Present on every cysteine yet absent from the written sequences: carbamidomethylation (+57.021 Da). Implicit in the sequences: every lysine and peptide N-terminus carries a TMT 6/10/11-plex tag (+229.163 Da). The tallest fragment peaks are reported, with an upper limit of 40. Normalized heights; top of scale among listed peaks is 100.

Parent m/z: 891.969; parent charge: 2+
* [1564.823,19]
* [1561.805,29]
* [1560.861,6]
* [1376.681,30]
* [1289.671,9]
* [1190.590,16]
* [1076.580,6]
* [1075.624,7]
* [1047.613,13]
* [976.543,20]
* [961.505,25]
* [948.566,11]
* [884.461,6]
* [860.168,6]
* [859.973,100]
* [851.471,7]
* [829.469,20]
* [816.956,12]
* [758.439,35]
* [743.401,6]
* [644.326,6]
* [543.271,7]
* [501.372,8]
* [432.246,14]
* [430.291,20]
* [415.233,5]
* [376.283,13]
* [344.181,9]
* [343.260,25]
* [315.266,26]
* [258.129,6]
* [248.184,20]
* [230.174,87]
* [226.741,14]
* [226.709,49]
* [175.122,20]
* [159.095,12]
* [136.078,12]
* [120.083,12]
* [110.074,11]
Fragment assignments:
- y1, 175.12
- y3, 432.25
- b1, 343.26
- b2, 430.29
- b5, 758.44
- b6, 829.47
- b7, 976.54
- b8, 1075.62
- y2-NH3, 344.18
- y4-H2O, 543.27
- y5-CH4SO, 644.33
- y6-CH4SO, 743.40
- y8-CH4SO, 961.51
- y10-CH4SO, 1190.59
- y12-CH4SO, 1376.68
- a1, 315.27
- a3, 501.37
- a8, 1047.61
- parent-CH4SO++, 859.97
- imm. F, 120.08
- imm. W, 159.10
- intact tag, 230.17
Candidate: ISVNDAFVM[Oxidation]EAWR
Certainty: 99%
PTMs: oxidation on M9 | Theoretical neutral mass: 1781.8973 Da | Bond coverage: 8 of 12 | Peptide ends: one end was not made by the enzyme | Residues whose order the peaks leave open: V3-D5, M9-E10, A11-W12

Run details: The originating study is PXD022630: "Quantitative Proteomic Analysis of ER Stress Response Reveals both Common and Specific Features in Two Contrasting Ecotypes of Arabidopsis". Sample origin: Arabidopsis thaliana. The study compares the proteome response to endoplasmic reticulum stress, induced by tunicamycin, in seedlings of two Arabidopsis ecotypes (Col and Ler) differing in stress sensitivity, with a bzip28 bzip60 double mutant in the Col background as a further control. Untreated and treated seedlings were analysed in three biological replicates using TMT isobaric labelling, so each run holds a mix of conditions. Conditions of this sample: material: whole seedlings. Digested with trypsin. Setup: Q Exactive, HCD.